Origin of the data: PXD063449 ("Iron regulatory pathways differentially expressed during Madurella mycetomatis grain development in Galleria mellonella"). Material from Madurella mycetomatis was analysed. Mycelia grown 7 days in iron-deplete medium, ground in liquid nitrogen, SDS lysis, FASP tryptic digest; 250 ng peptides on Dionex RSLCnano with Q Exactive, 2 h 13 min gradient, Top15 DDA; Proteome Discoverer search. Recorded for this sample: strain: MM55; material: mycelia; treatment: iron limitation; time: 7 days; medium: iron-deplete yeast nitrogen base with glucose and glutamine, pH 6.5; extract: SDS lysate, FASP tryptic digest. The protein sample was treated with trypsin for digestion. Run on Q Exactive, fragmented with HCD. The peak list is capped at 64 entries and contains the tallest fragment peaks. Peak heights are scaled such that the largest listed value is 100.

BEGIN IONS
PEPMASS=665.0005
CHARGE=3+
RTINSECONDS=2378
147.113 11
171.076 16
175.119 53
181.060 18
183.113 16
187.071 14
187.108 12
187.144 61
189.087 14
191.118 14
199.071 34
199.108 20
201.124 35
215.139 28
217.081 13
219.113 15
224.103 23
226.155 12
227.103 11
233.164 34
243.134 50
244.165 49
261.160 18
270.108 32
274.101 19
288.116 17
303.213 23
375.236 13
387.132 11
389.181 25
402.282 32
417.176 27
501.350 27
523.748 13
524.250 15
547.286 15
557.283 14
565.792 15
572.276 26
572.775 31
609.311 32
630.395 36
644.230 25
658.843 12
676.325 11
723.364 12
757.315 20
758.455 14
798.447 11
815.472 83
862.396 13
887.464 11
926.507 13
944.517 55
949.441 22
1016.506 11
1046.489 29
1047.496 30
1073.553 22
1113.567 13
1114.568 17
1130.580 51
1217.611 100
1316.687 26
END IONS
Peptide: ESAFLEVSGEEGQEVVKR
Reliability: 99%
Modifications: none
Chemical formula: C85H137N23O32
Mass error: -0.2 ppm
Cleavages seen: 15 of 17
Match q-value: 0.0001
Residues whose order the peaks leave open: E1-S2, F4-L5
Fragment ions:
* 175.119 = y1
* 187.071 = internal-GE
* 187.108 = internal-VS
* 189.087 = a2
* 191.118 = internal-AF-28
* 199.071 = b2-18
* 215.139 = internal-LE-28
* 217.081 = b2
* 219.113 = internal-AF
* 233.164 = internal-FL-28
* 243.134 = internal-LE
* 261.160 = internal-FL
* 270.108 = b3-18
* 274.101 = internal-SGE
* 288.116 = b3
* 303.213 = y2
* 402.282 = y3
* 417.176 = b4-18
* 501.350 = y4
* 557.283 = y10-17^2
* 565.792 = y10^2
* 609.311 = y11^2
* 630.395 = y5
* 658.843 = y12^2
* 723.364 = y13^2
* 758.455 = y6
* 798.447 = y7-17
* 815.472 = y7
* 926.507 = y8-18
* 944.517 = y8
* 1073.553 = y9
* 1130.580 = y10
* 1217.611 = y11
* 1316.687 = y12